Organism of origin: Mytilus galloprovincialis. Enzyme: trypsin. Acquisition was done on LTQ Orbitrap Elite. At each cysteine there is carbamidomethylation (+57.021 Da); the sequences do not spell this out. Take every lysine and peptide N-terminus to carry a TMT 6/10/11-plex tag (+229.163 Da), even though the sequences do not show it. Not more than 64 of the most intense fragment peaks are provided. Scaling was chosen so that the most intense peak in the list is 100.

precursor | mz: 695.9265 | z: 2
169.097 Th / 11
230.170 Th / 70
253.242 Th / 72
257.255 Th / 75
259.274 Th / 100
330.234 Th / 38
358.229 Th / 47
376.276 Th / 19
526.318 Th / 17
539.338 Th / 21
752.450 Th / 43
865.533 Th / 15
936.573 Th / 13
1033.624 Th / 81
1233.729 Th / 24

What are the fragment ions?
169.097 -> PA internal; 230.170 -> intact tag; 330.234 -> a1; 358.229 -> b1; 376.276 -> y1; 526.318 -> b3; 539.338 -> y2; 752.450 -> y5; 865.533 -> y6; 936.573 -> y7; 1033.624 -> y8

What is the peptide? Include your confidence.
QPALGGVYK
Est. probability: 99%

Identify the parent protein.
Nicotinate phosphoribosyltransferase (MGAL_10B028760, A0A8B6D3L1), residues 394 to 402.

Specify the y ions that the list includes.
y1, y2, y5, y6, y7 and y8.

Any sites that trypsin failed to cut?
Zero.

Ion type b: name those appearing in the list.
b1 and b3.